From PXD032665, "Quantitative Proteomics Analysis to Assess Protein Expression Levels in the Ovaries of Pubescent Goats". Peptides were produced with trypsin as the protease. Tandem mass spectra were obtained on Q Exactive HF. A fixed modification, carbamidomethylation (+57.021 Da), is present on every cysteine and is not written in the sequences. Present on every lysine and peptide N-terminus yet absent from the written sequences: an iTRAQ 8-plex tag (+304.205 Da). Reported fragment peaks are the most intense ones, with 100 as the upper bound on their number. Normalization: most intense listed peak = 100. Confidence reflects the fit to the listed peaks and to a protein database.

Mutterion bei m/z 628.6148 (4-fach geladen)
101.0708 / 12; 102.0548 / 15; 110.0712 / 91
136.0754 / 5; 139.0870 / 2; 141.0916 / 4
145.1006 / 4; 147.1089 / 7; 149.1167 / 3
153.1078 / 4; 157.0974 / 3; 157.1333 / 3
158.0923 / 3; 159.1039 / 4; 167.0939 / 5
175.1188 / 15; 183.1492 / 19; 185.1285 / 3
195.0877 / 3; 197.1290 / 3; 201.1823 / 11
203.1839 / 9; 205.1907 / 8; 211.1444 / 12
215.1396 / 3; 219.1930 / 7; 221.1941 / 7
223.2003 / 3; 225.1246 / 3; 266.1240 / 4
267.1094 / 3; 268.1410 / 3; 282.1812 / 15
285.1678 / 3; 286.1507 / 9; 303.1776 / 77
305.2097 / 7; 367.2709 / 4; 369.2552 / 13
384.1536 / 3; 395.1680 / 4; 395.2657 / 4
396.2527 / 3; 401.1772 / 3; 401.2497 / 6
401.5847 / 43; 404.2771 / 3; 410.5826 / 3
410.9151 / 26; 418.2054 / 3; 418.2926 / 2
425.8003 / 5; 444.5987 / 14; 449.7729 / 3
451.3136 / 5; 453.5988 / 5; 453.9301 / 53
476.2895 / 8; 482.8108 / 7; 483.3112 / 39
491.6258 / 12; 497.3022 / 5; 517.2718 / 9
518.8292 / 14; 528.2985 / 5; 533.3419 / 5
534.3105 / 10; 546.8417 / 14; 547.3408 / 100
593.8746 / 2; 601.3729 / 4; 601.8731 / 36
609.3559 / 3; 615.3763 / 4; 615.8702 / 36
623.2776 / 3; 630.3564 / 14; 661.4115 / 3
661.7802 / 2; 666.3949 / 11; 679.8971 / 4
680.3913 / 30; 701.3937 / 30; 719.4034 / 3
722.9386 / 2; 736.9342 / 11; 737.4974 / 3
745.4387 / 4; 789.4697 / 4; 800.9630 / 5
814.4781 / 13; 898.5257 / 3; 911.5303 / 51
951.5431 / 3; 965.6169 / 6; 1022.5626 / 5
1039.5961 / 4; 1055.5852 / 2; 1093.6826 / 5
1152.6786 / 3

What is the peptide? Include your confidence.
* KLDAGHELQPLAIVDQR - secure, 99%

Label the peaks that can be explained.
m/z 101.0708: Imm-Q
m/z 102.0548: Imm-E
m/z 110.0712: Imm-H
m/z 157.1333: int LA-28
m/z 158.0923: y1-17
m/z 167.0939: int GH-28
m/z 175.1188: y1
m/z 183.1492: int PL-28
m/z 185.1285: int LA
m/z 195.0877: int GH
m/z 211.1444: int PL
m/z 266.1240: int AGH
m/z 267.1094: int HE
m/z 282.1812: int PLA
m/z 285.1678: y2-18
m/z 286.1507: y2-17
m/z 303.1776: y2
m/z 305.2097: cleaved tag
m/z 369.2552: b1^2
m/z 395.1680: int AGHE
m/z 395.2657: int PLAI
m/z 401.1772: y3-17
m/z 410.9151: b6^3
m/z 418.2054: y3
m/z 425.8003: b2^2
m/z 453.9301: b7^3
m/z 483.3112: b3^2
m/z 491.6258: b8^3
m/z 517.2718: y4
m/z 518.8292: b4^2
m/z 534.3105: b9^3
m/z 547.3408: b5^2
m/z 609.3559: int PLAIVD
m/z 615.8702: b6^2
m/z 630.3564: y5
m/z 680.3913: b7^2
m/z 701.3937: y6
m/z 736.9342: b8^2
m/z 800.9630: b9^2
m/z 814.4781: y7
m/z 911.5303: y8
m/z 965.6169: b3
m/z 1022.5626: y9-17
m/z 1039.5961: y9
m/z 1093.6826: b5
m/z 1152.6786: y10

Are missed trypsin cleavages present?
Cleavage was missed after K1, for a total of 1.

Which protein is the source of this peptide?
Gap junction protein (GJA1, A0A452DQ32), residues 346 to 362.